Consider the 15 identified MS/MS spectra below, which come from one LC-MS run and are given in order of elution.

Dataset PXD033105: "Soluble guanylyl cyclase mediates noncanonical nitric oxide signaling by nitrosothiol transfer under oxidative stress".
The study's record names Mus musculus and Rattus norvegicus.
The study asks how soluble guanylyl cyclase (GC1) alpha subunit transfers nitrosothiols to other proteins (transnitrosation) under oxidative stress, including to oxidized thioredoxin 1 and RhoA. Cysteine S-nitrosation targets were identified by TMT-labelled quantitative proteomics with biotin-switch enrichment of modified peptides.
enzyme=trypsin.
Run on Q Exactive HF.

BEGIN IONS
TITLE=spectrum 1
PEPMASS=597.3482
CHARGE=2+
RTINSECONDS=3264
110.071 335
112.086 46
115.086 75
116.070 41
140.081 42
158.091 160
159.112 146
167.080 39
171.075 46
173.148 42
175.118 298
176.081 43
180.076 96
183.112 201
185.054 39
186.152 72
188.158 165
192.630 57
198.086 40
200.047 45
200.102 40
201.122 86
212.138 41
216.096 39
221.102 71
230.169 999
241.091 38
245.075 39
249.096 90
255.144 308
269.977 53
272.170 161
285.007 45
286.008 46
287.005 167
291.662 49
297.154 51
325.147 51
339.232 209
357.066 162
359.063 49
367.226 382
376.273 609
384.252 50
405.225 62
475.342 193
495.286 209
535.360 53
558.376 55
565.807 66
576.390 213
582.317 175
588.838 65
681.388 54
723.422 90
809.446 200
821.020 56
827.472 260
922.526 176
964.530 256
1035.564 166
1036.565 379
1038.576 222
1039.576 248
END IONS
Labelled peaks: 175.118 = y1+ +R, 272.170 = y2+ +P, 827.472 = y7+, 367.226 = b1+ +[+229.1629]-H, 495.286 = b2+ +Q, 582.317 = b3+ +S, 681.388 = b4+ +V, 809.446 = b5+ +Q, 405.225 = b5++, 922.526 = b6+ +L, 158.091 = y1-NH3+, 255.144 = y2-NH3+, 339.232 = a1+, 588.838 = parent-NH3++, 110.071 = H immonium, 112.086 = R-NH3 immonium, 230.169 = intact tag
Leading candidate: [+229.1629]-HQSVQLPR
Confidence in the match: high
Elemental formula: C49[13C]4H89N16[15N]O14
Backbone bonds with an ion: 7 of 7
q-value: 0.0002
Residues the ladder does not order: none

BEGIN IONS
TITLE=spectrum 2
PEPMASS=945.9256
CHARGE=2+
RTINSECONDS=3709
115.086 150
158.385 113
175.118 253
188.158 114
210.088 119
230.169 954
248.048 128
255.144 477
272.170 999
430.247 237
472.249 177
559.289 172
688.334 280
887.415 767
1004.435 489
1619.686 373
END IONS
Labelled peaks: 175.118 = y1+ +R, 272.170 = y2+ +P, 472.249 = y4+ +AE, 887.415 = y9+, 430.247 = b2+ +[+229.1629]-AE, 559.289 = b3+ +E, 688.334 = b4+ +E, 1004.435 = b8+, 1619.686 = b15+, 255.144 = y2-NH3+, 230.169 = intact tag
Leading candidate: [+229.1629]-AEEEGGSDGSAAEAEPR
Confidence in the match: fairly high
Elemental formula: C72[13C]4H120N21[15N]O34
Backbone bonds with an ion: 7 of 16
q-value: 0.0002
Residues the ladder does not order: A1-E2, G5-D8, G9-E13, A14-E15

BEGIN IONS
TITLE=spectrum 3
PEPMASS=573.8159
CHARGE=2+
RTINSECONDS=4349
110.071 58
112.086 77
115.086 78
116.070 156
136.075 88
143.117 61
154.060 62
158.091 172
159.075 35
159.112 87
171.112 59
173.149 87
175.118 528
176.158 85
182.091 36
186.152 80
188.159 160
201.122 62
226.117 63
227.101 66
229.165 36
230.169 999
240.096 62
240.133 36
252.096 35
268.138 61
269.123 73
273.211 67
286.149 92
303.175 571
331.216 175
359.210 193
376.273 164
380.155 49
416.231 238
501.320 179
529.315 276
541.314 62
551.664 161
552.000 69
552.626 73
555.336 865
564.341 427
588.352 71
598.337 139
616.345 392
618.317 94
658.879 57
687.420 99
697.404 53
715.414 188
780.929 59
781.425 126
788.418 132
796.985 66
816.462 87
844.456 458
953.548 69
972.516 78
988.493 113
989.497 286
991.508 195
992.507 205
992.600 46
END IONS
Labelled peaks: 175.118 = y1+ +R, 303.175 = y2+ +Q, 618.317 = y5+ +SVE, 788.418 = y7+ +GL, 359.210 = b1+ +[+229.1629]-E, 416.231 = b2+ +G, 529.315 = b3+ +L, 616.345 = b4+ +S, 715.414 = b5+ +V, 844.456 = b6+ +E, 972.516 = b7+ +Q, 158.091 = y1-NH3+, 286.149 = y2-NH3+, 598.337 = b4-H2O+, 697.404 = b5-H2O+, 331.216 = a1+, 501.320 = a3+, 588.352 = a4+, 687.420 = a5+, 816.462 = a6+, 112.086 = R-NH3 immonium, 230.169 = intact tag
Leading candidate: [+229.1629]-EGLSVEQR
Confidence in the match: high
Elemental formula: C45[13C]4H84N13[15N]O17
Backbone bonds with an ion: 7 of 7
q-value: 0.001
Source protein: Alpha-ketoglutarate-dependent dioxygenase FTO (Fto, Q2A121)
Residues the ladder does not order: none

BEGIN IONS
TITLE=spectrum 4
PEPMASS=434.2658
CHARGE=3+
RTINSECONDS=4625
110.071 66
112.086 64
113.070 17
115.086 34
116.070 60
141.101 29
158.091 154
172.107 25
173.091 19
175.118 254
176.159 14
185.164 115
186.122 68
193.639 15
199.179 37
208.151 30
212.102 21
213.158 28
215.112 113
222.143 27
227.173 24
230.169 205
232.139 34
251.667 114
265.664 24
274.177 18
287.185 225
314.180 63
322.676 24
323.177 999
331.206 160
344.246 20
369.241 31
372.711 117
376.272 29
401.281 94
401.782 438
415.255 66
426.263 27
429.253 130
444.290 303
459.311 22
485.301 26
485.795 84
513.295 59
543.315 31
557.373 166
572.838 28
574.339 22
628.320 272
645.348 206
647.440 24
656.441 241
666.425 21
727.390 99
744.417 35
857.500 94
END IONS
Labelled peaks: 175.118 = y1+ +R, 232.139 = y2+ +G, 331.206 = y3+ +V, 444.290 = y4+ +I, 557.373 = y5+ +I, 656.441 = y6+ +V, 193.639 = b1++ +[+229.1629]-R, 265.664 = b3++ +GS, 645.348 = b4+ +D, 323.177 = b4++, 744.417 = b5+ +V, 372.711 = b5++, 857.500 = b6+ +I, 429.253 = b6++, 485.795 = b7++ +I, 158.091 = y1-NH3+, 215.112 = y2-NH3+, 314.180 = y3-NH3+, 426.263 = b2-NH3+, 513.295 = b3-NH3+, 628.320 = b4-NH3+, 727.390 = b5-NH3+, 185.164 = internal VI-CO, 199.179 = internal II-CO, 213.158 = internal VI, 227.173 = internal II, 112.086 = R-NH3 immonium, 230.169 = intact tag
Leading candidate: [+229.1629]-RGSDVIIVGR
Confidence in the match: high
Elemental formula: C53[13C]4H102N17[15N]O16
Backbone bonds with an ion: 8 of 9
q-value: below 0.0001
Residues the ladder does not order: G2-S3

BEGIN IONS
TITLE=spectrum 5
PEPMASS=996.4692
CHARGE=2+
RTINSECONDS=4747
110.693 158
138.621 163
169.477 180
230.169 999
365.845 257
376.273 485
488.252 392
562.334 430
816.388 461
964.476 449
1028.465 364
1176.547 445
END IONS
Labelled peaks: 376.273 = y1+ +K[+229.1629], 562.334 = y3+ +AD, 964.476 = y7+, 1176.547 = y9+ +PD, 488.252 = b2+ +[+229.1629]-EE, 816.388 = b5+ +QAE, 1028.465 = b7+ +PD, 230.169 = intact tag
Leading candidate: [+229.1629]-EEQAEPDGTEDADK[+229.1629]
Confidence in the match: fairly high
Elemental formula: C76[13C]8H132N18[15N]2O35
Backbone bonds with an ion: 5 of 13
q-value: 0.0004
Residues the ladder does not order: E1-E2, Q3-E5, P6-D7, G8-D11, A12-D13

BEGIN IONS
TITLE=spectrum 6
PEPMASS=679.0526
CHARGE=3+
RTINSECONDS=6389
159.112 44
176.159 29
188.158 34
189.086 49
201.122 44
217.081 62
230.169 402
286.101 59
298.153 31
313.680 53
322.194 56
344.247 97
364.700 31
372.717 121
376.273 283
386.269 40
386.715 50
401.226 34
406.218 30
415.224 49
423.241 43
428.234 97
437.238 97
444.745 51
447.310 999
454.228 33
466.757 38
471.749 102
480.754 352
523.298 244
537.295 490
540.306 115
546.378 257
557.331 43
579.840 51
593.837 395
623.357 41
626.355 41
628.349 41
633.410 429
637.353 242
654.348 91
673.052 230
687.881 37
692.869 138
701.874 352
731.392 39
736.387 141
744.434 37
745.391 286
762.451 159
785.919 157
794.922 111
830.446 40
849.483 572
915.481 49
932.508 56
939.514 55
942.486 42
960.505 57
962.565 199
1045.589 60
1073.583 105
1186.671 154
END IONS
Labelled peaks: 376.273 = y1+ +K[+229.1629], 849.483 = y5+, 962.565 = y6+ +L, 960.505 = b8+, 1073.583 = b9+ +L, 1186.671 = b10+ +L, 830.446 = b14++, 942.486 = b8-H2O+, 344.247 = a2+, 932.508 = a8+, 1045.589 = a9+, 673.052 = parent-H2O+++, 230.169 = intact tag
Leading candidate: [+229.1629]-AAAEGLMSLLREMGK[+229.1629]
Confidence in the match: fairly high
Elemental formula: C82[13C]8H157N21[15N]2O25S2
Backbone bonds with an ion: 4 of 14
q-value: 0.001
Residues the ladder does not order: A1-S8, R11-G14

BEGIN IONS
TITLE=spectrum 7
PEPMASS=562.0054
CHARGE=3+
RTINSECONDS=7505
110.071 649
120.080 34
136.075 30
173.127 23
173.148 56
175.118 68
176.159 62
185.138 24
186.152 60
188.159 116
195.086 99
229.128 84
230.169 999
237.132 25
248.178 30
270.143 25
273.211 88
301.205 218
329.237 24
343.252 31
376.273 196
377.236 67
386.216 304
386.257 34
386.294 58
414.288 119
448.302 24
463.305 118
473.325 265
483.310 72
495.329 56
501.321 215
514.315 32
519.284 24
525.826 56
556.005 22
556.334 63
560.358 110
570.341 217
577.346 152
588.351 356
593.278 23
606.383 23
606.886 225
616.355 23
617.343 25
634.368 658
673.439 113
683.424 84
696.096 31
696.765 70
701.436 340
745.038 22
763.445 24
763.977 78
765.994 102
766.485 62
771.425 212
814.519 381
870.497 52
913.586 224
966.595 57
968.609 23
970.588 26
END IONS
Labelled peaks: 376.273 = y1+ +K[+229.1629], 463.305 = y2+ +S, 577.346 = y3+ +N, 634.368 = y4+ +G, 771.425 = y5+ +H, 386.216 = y5++, 870.497 = y6+ +V, 301.205 = b1+ +[+229.1629]-A, 414.288 = b2+ +L, 501.321 = b3+ +S, 588.351 = b4+ +S, 701.436 = b5+ +L, 814.519 = b6+ +L, 913.586 = b7+ +V, 525.826 = b8++ +H, 616.355 = y4-H2O+, 617.343 = y4-NH3+, 483.310 = b3-H2O+, 570.341 = b4-H2O+, 683.424 = b5-H2O+, 273.211 = a1+, 386.294 = a2+, 473.325 = a3+, 560.358 = a4+, 673.439 = a5+, 556.005 = parent-H2O+++, 556.334 = parent-NH3+++, 195.086 = internal HG, 237.132 = internal VH, 110.071 = H immonium, 230.169 = intact tag
Leading candidate: [+229.1629]-ALSSLLVHGNSK[+229.1629]
Confidence in the match: high
Elemental formula: C69[13C]8H132N18[15N]2O21
Backbone bonds with an ion: 11 of 11
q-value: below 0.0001
Source protein: Rho family-interacting cell polarization regulator 1 (Ripor1, Q4FZU8)
Residues the ladder does not order: none

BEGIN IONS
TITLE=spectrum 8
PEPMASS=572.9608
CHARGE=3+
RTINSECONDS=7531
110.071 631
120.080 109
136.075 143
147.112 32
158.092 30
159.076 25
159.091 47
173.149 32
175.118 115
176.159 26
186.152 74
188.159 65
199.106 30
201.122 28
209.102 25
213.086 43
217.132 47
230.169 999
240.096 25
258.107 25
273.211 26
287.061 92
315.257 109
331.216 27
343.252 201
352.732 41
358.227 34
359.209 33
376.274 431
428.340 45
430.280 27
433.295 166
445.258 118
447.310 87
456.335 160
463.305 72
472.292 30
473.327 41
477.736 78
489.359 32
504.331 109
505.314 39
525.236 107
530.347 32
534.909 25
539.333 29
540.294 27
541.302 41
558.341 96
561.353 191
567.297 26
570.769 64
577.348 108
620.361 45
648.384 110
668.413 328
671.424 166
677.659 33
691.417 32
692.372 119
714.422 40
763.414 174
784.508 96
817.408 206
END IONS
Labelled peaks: 376.274 = y1+ +K[+229.1629], 463.305 = y2+ +S, 577.348 = y3+ +N, 692.372 = y4+ +D, 763.414 = y5+ +A, 525.236 = y7++ +C[+45.9877]H, 343.252 = b1+ +[+229.1629]-I, 456.335 = b2+ +I, 668.413 = b4+ +PD, 817.408 = b5+ +C[+45.9877], 477.736 = b6++ +H, 570.769 = b8++ +AD, 315.257 = a1+, 428.340 = a2+, 209.102 = internal HA, 213.086 = internal PD, 287.061 = internal C[+45.9877]H, 110.071 = H immonium, 230.169 = intact tag
Leading candidate: [+229.1629]-IIPDC[+45.9877]HADNSK[+229.1629]
Confidence in the match: high
Elemental formula: C67[13C]8H123N17[15N]2O22S2
Backbone bonds with an ion: 9 of 10
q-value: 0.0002
Residues the ladder does not order: P3-D4

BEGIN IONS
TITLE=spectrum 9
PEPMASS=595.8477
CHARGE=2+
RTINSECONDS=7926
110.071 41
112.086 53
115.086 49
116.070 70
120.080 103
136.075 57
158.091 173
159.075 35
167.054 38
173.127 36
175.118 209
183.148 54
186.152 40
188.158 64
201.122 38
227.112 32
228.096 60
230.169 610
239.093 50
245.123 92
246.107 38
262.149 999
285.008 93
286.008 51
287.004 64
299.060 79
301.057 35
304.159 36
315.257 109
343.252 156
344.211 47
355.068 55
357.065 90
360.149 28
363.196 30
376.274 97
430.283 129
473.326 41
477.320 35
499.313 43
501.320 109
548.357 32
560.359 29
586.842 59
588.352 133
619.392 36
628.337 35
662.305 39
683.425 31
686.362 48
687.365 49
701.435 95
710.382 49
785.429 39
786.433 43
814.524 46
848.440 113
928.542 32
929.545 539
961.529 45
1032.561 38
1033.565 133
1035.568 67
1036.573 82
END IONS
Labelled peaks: 175.118 = y1+ +R, 262.149 = y2+ +S, 848.440 = y8+, 343.252 = b1+ +[+229.1629]-I, 430.283 = b2+ +S, 501.320 = b3+ +A, 588.352 = b4+ +S, 701.435 = b5+ +L, 814.524 = b6+ +L, 929.545 = b7+ +D, 158.091 = y1-NH3+, 245.123 = y2-NH3+, 360.149 = y3-NH3+, 683.425 = b5-H2O+, 315.257 = a1+, 473.326 = a3+, 560.359 = a4+, 586.842 = parent-H2O++, 159.075 = internal SA, 173.127 = internal SL-CO, 201.122 = internal SL, 228.096 = internal SAS-H2O, 246.107 = internal SAS, 112.086 = R-NH3 immonium, 230.169 = intact tag
Leading candidate: [+229.1629]-ISASLLDSR
Confidence in the match: high
Elemental formula: C48[13C]4H92N13[15N]O17
Backbone bonds with an ion: 8 of 8
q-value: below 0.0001
Residues the ladder does not order: none

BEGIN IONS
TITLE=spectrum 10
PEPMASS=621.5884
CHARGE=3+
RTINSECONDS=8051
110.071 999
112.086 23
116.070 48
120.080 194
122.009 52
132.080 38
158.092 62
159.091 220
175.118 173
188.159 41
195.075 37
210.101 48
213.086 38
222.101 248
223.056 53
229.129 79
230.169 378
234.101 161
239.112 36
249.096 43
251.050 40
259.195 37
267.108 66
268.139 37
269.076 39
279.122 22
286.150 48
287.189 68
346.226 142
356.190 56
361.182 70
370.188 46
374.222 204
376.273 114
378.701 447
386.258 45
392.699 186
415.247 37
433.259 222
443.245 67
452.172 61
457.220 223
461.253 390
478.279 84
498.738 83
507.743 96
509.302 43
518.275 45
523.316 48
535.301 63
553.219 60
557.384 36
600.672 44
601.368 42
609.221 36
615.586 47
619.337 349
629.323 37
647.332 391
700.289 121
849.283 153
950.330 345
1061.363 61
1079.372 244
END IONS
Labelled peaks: 175.118 = y1+ +R, 452.172 = y3+ +C[+45.9877]Q, 553.219 = y4+ +T, 700.289 = y5+ +F, 849.283 = y6+ +C[+45.9877], 950.330 = y7+ +T, 1079.372 = y8+ +E, 287.189 = b1+ +[+229.1629]-G, 374.222 = b2+ +S, 461.253 = b3+ +S, 647.332 = b4+ +W, 392.699 = b5++ +H, 457.220 = b6++ +E, 507.743 = b7++ +T, 158.092 = y1-NH3+, 286.150 = y2-NH3+, 1061.363 = y8-H2O+, 443.245 = b3-H2O+, 629.323 = b4-H2O+, 498.738 = b7-H2O++, 259.195 = a1+, 346.226 = a2+, 433.259 = a3+, 619.337 = a4+, 615.586 = parent-H2O+++, 223.056 = internal TC[+45.9877]-CO, 239.112 = internal HE-CO, 249.096 = internal HE-H2O, 251.050 = internal TC[+45.9877], 267.108 = internal HE, 110.071 = H immonium, 112.086 = R-NH3 immonium, 120.080 = F immonium, 159.091 = W immonium, 230.169 = intact tag
Leading candidate: [+229.1629]-GSSWHETC[+45.9877]FTC[+45.9877]QR
Confidence in the match: high
Elemental formula: C74[13C]4H116N21[15N]O23S4
Backbone bonds with an ion: 11 of 12
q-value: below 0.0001
Residues the ladder does not order: C11-Q12

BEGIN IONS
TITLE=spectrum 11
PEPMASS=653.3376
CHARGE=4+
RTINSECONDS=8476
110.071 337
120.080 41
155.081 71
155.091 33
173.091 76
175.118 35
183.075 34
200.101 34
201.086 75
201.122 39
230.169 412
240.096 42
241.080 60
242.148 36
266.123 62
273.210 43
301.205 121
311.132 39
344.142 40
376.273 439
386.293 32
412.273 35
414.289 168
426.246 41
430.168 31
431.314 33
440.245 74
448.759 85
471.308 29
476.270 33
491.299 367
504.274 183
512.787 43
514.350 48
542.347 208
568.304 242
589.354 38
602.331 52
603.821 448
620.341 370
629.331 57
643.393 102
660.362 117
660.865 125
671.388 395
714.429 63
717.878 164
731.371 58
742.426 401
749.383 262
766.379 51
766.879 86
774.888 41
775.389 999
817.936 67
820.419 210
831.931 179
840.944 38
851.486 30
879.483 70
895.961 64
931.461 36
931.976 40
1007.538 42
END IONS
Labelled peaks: 376.273 = y1+ +K[+229.1629], 491.299 = y2+ +D, 620.341 = y3+ +E, 749.383 = y4+ +E, 820.419 = y5+ +A, 301.205 = b1+ +[+229.1629]-A, 414.289 = b2+ +L, 542.347 = b3+ +Q, 671.388 = b4+ +E, 742.426 = b5+ +A, 879.483 = b6+ +H, 440.245 = b6++, 1007.538 = b7+ +Q, 504.274 = b7++, 568.304 = b8++ +Q, 603.821 = b9++ +A, 660.362 = b10++ +L, 717.878 = b11++ +D, 775.389 = b12++ +D, 831.931 = b13++ +L, 895.961 = b14++ +Q, 602.331 = y3-H2O+, 731.371 = y4-H2O+, 766.379 = b12-H2O++, 766.879 = b12-NH3++, 273.210 = a1+, 386.293 = a2+, 514.350 = a3+, 643.393 = a4+, 714.429 = a5+, 851.486 = a6+, 173.091 = internal EA-CO, 183.075 = internal EA-H2O, 200.101 = internal QA, 201.086 = internal EA, 242.148 = internal LQ, 266.123 = internal HQ, 344.142 = internal LDD, 110.071 = H immonium, 230.169 = intact tag, 660.865 = b10++ iso1
Leading candidate: [+229.1629]-ALQEAHQQALDDLQAEEDK[+229.1629]
Confidence in the match: high
Elemental formula: C105[13C]8H182N28[15N]2O40
Backbone bonds with an ion: 18 of 18
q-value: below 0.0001
Residues the ladder does not order: none

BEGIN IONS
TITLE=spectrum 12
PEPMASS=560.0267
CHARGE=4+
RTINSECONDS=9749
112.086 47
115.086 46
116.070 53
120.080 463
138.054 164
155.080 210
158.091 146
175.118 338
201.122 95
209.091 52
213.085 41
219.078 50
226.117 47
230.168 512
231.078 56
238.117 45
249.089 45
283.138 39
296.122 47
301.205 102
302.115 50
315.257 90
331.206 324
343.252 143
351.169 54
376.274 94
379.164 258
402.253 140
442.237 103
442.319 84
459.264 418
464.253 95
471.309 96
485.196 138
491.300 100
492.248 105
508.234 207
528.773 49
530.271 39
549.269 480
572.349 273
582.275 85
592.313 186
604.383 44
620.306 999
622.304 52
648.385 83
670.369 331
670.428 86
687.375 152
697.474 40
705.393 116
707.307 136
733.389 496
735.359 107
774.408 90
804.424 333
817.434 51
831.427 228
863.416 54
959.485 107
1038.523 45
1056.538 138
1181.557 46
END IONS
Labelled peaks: 175.118 = y1+ +R, 331.206 = y3+ +GV, 459.264 = y4+ +Q, 572.349 = y5+ +L, 687.375 = y6+ +D, 774.408 = y7+ +S, 831.427 = y8+ +G, 959.485 = y10+ +GA, 1056.538 = y11+ +P, 528.773 = y11++, 379.164 = b1+ +[+229.1629]-C[+45.9877], 492.248 = b2+ +I, 549.269 = b3+ +G, 620.306 = b4+ +A, 733.389 = b5+ +I, 804.424 = b6+ +A, 1181.557 = b9+ +M[+15.9949]TE, 158.091 = y1-NH3+, 442.237 = y4-NH3+, 1038.523 = y11-H2O+, 351.169 = a1+, 464.253 = a2+, 592.313 = a4+, 705.393 = a5+, 155.080 = internal PG, 219.078 = internal AM[+15.9949], 226.117 = internal PGA, 231.078 = internal M[+15.9949]T-H2O, 249.089 = internal M[+15.9949]T, 283.138 = internal PGAG, 485.196 = internal PGAGSD, 112.086 = R-NH3 immonium, 230.168 = intact tag
Leading candidate: [+229.1629]-C[+45.9877]IGAIAM[+15.9949]TEPGAGSDLQGVR
Confidence in the match: high
Elemental formula: C89[13C]4H158N25[15N]O31S3
Backbone bonds with an ion: 15 of 19
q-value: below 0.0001
Residues the ladder does not order: M7-E9, G11-A12, G18-V19

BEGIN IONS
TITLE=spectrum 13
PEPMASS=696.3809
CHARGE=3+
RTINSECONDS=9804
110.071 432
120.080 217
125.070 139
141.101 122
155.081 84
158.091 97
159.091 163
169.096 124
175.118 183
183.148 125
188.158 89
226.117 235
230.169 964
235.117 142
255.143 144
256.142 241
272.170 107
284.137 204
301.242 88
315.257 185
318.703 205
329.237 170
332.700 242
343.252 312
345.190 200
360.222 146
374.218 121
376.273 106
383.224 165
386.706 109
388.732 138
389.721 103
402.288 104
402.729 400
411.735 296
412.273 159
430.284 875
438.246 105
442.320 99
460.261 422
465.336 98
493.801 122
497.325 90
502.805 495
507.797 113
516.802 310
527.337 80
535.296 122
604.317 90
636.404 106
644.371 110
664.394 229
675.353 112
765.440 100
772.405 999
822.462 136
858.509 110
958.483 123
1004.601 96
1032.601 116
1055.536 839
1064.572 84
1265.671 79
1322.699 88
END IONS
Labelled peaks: 175.118 = y1+ +R, 272.170 = y2+ +P, 604.317 = y5+ +GFQ, 675.353 = y6+ +A, 772.405 = y7+ +P, 386.706 = y7++, 958.483 = y8+ +W, 1055.536 = y9+ +P, 1265.671 = y11+ +PL, 1322.699 = y12+ +G, 343.252 = b1+ +[+229.1629]-L, 430.284 = b2+ +S, 527.337 = b3+ +P, 664.394 = b4+ +H, 332.700 = b4++, 765.440 = b5+ +T, 383.224 = b5++, 822.462 = b6+ +G, 411.735 = b6++, 460.261 = b7++ +P, 1032.601 = b8+ +L, 516.802 = b8++, 158.091 = y1-NH3+, 255.143 = y2-NH3+, 412.273 = b2-H2O+, 374.218 = b5-H2O++, 402.729 = b6-H2O++, 507.797 = b8-H2O++, 315.257 = a1+, 402.288 = a2+, 1004.601 = a8+, 141.101 = internal PA-CO, 155.081 = internal GP, 169.096 = internal PA, 226.117 = internal QP, 235.117 = internal PH, 256.142 = internal PW-CO, 284.137 = internal PW, 110.071 = H immonium, 120.080 = F immonium, 159.091 = W immonium, 230.169 = intact tag
Leading candidate: [+229.1629]-LSPHTGPLPWPAGFQPR
Confidence in the match: high
Elemental formula: C96[13C]4H148N25[15N]O23
Backbone bonds with an ion: 14 of 16
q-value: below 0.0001
Source protein: Lethal(2) giant larvae protein homolog 1 (Llgl1, Q8K4K5)
Residues the ladder does not order: G13-Q15

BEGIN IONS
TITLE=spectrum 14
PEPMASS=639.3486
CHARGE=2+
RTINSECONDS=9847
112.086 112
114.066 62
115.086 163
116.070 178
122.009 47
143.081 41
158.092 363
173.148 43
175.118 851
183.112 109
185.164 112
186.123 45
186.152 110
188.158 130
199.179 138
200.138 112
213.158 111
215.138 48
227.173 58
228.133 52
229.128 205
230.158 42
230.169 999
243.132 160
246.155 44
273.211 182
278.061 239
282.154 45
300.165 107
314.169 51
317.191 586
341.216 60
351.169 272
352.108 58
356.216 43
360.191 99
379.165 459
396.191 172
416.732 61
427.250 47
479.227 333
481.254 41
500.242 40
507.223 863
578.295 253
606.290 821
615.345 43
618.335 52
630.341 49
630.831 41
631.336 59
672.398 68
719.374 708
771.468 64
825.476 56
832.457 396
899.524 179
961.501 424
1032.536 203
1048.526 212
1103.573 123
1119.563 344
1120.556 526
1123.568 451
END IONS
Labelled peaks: 175.118 = y1+ +R, 246.155 = y2+ +A, 317.191 = y3+ +A, 672.398 = y6+ +LLE, 771.468 = y7+ +V, 899.524 = y8+ +Q, 379.165 = b1+ +[+229.1629]-C[+45.9877], 507.223 = b2+ +Q, 606.290 = b3+ +V, 719.374 = b4+ +L, 832.457 = b5+ +L, 961.501 = b6+ +E, 1032.536 = b7+ +A, 1103.573 = b8+ +A, 158.092 = y1-NH3+, 229.128 = y2-NH3+, 300.165 = y3-NH3+, 351.169 = a1+, 479.227 = a2+, 578.295 = a3+, 630.341 = parent-H2O++, 630.831 = parent-NH3++, 115.086 = internal AA-CO, 143.081 = internal AA, 185.164 = internal VL-CO, 199.179 = internal LL-CO, 200.138 = internal QV-CO, 213.158 = internal VL, 215.138 = internal LE-CO, 227.173 = internal LL, 228.133 = internal QV, 243.132 = internal LE, 314.169 = internal LEA, 341.216 = internal QVL, 356.216 = internal LLE, 427.250 = internal LLEA, 112.086 = R-NH3 immonium, 230.169 = intact tag, 631.336 = parent-NH3++ iso1
Leading candidate: [+229.1629]-C[+45.9877]QVLLEAAR
Confidence in the match: high
Elemental formula: C51[13C]4H97N14[15N]O15S2
Backbone bonds with an ion: 8 of 8
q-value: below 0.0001
Residues the ladder does not order: none

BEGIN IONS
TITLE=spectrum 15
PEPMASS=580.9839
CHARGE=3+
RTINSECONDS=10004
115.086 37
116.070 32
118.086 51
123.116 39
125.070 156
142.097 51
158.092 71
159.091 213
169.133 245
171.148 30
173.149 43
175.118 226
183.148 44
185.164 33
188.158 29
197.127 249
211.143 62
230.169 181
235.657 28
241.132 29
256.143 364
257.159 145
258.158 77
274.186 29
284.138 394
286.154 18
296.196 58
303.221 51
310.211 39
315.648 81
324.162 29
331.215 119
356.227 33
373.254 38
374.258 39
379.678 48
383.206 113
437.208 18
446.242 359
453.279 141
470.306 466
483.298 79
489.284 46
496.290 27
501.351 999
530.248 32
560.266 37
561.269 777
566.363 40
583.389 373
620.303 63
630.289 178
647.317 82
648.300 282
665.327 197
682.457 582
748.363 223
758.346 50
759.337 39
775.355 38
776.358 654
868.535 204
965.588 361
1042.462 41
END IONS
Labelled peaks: 175.118 = y1+ +R, 274.186 = y2+ +V, 373.254 = y3+ +V, 470.306 = y4+ +P, 235.657 = y4++, 583.389 = y5+ +L, 682.457 = y6+ +V, 868.535 = y7+ +W, 965.588 = y8+ +P, 483.298 = y8++, 331.215 = b1+ +[+229.1629]-T, 446.242 = b2+ +D, 561.269 = b3+ +D, 648.300 = b4+ +S, 776.358 = b5+ +Q, 158.092 = y1-NH3+, 257.159 = y2-NH3+, 356.227 = y3-NH3+, 453.279 = y4-NH3+, 566.363 = y5-NH3+, 630.289 = b4-H2O+, 758.346 = b5-H2O+, 759.337 = b5-NH3+, 1042.462 = b7-NH3+, 303.221 = a1+, 620.303 = a4+, 748.363 = a5+, 169.133 = internal PV-CO, 183.148 = internal LP-CO, 197.127 = internal PV, 211.143 = internal LP, 256.143 = internal PW-CO, 258.158 = internal WV-CO, 284.138 = internal PW, 286.154 = internal WV, 296.196 = internal PVV, 310.211 = internal VLP, 383.206 = internal PWV, 496.290 = internal PWVL, 159.091 = W immonium, 230.169 = intact tag
Leading candidate: [+229.1629]-TDDSQPWVLPVVR
Confidence in the match: high
Elemental formula: C76[13C]4H126N19[15N]O23
Backbone bonds with an ion: 12 of 12
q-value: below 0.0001
Source protein: Aspartate aminotransferase, cytoplasmic (Got1, P13221)
Residues the ladder does not order: none